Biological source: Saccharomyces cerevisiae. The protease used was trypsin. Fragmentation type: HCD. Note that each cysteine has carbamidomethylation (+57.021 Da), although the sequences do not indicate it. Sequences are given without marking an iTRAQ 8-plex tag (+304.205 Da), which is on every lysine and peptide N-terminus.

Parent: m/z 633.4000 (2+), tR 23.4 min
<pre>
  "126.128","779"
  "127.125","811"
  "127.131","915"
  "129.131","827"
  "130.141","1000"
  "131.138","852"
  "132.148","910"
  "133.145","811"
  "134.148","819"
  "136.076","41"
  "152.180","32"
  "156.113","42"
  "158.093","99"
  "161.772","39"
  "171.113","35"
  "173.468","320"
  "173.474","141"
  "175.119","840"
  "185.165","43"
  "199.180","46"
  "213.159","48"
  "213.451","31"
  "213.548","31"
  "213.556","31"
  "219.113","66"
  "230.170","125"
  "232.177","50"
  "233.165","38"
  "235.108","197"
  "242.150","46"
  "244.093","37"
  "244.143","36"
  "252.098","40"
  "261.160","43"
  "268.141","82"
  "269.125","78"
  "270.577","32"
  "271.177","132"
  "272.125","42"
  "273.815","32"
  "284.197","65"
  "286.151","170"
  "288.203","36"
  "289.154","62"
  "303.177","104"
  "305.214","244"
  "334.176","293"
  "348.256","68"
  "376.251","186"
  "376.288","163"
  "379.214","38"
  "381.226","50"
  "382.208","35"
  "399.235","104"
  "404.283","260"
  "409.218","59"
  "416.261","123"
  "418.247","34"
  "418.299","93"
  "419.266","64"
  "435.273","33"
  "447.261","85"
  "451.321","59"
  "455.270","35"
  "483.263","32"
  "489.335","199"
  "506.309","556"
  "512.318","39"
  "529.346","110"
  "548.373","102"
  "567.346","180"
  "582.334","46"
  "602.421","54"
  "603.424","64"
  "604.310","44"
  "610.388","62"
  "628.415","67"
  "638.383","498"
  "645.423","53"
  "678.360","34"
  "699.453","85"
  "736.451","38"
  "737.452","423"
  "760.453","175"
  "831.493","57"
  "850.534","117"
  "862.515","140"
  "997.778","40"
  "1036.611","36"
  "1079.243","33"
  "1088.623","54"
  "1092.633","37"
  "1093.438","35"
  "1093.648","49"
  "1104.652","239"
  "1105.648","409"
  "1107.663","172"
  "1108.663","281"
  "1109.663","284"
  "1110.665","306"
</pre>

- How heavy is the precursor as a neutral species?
  Take the m/z, subtract 1.00728, multiply what remains by 2, and you get 1264.785 Da.

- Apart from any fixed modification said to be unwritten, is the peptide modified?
  The answer is no.

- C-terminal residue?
  The residue is arginine (R).

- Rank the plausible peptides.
  VYAVILQR (prob. 0.99)

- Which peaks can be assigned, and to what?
  - y1 +R, 175.119
- y2 +Q, 303.177
- y3 +L, 416.261
- y4 +I, 529.346
- y5 +V, 628.415
- y6 +A, 699.453
- y7 +Y, 862.515
- b1 +V, 404.283
- b2 +Y, 567.346
- b3 +A, 638.383
- b4 +V, 737.452
- b5 +I, 850.534
- y1-NH3, 158.093
- y2-NH3, 286.151
- y3-NH3, 399.235
- y4-NH3, 512.318
- a1, 376.288
- a3, 610.388
- Imm-Y, 136.076
- intact tag, 305.214

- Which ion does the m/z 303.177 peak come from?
  The signal at m/z 303.177 corresponds to y2, namely the last 2 residues (QR), charge 1+.

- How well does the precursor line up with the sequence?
  The mass error is +3.5 ppm, as the calculated m/z is 633.3978.

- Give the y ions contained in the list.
  y1, y2, y3, y4, y5, y6 and y7.